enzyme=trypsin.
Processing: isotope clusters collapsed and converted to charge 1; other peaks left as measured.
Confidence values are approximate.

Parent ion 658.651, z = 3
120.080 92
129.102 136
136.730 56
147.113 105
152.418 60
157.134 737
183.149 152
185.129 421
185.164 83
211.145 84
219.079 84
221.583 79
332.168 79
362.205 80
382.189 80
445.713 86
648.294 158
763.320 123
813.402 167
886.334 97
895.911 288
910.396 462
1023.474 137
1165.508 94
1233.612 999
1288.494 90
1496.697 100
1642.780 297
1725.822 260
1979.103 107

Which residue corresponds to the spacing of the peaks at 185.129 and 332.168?
Spacing 147.039 -> methionine (M) with oxidation, residue mass 147.035.

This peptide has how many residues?
Peptide length = 18 residues.

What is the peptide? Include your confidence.
ALM(ox)ASNHPIIFDNGDTNK, near certain

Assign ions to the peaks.
1233.61 (y11), 157.13 (a2), 910.40 (y8), 185.13 (b2), 1642.78 (y15), 1725.82 (y16-CH4SO), 648.29 (y6), 183.15 (PI-CO internal), 1023.47 (y9), 129.10 (y1-H2O), 763.32 (y7), 147.11 (y1), 120.08 (immonium F), 211.15 (PI internal), 219.08 (M(ox)A internal), 362.21 (y3), 332.17 (b3)

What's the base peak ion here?
m/z 1233.612: y11, the last 11 residues (PIIFDNGDTNK), charge 1+.

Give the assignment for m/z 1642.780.
m/z 1642.780 is y15: the last 15 residues (ASNHPIIFDNGDTNK), charge 1+.